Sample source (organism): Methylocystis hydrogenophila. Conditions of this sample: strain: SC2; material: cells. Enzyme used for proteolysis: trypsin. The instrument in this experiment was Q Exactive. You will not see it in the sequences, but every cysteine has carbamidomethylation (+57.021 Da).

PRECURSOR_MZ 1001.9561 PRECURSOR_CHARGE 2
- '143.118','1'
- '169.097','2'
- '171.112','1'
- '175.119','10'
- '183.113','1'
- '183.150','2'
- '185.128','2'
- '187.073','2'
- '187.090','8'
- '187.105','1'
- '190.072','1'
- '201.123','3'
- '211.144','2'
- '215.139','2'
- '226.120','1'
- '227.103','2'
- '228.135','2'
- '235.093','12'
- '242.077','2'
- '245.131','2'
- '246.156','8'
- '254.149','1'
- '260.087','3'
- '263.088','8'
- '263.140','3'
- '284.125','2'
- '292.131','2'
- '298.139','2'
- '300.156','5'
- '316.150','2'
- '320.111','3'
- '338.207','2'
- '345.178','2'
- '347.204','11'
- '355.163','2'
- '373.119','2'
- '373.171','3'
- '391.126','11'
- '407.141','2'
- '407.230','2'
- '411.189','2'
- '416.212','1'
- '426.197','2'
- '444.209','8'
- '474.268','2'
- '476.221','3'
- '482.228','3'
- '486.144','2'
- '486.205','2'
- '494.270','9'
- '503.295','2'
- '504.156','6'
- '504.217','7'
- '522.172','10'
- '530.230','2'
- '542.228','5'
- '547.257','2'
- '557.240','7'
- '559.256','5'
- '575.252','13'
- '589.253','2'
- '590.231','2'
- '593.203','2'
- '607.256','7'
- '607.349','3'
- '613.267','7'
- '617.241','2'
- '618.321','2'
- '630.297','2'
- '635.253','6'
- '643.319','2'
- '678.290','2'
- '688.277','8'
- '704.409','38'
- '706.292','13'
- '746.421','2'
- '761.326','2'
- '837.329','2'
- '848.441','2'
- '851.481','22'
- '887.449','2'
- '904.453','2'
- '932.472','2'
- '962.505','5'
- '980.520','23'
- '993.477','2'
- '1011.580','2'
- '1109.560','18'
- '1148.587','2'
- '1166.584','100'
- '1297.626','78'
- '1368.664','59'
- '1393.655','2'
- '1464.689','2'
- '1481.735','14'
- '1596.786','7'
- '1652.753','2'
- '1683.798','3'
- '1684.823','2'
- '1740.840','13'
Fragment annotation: y1 at 175.12 | PL-CO internal at 183.15 | LA internal at 185.13 | GE internal at 187.07 | PL internal at 211.14 | a2 at 235.09 | GSD-H2O internal at 242.08 | y2 at 246.16 | GSD internal at 260.09 | b2 at 263.09 | SDL-H2O internal at 298.14 | DLA internal at 300.16 | SDL internal at 316.15 | b3 at 320.11 | y3 at 347.20 | GSDL internal at 373.17 | MGSD internal at 391.13 | b4 at 407.14 | y4 at 494.27 | b5-H2O at 504.16 | b5 at 522.17 | a6 at 607.26 | y5 at 607.35 | b6-H2O at 617.24 | b6 at 635.25 | a7 at 678.29 | b7-H2O at 688.28 | y6 at 704.41 | b7 at 706.29 | b8 at 837.33 | y7 at 851.48 | y8-H2O at 962.51 | y8 at 980.52 | y9 at 1109.56 | y10-H2O at 1148.59 | y10 at 1166.58 | y11 at 1297.63 | y12 at 1368.66 | y13 at 1481.74 | y14 at 1596.79 | y15 at 1683.80 | y16 at 1740.84
Suggested sequence: MMGSDLAMGEEFPLFTAR (99%)
Molecular formula: C87H135N21O27S3; Precursor mass error: -1.1 ppm; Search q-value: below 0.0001; From protein: Multicopper oxidase CueO (F7D13_13260, A0ABX6EJG3); Location: 331-348; Measured neutral mass: 2001.898 Da; Order not fixed by the main ion series: none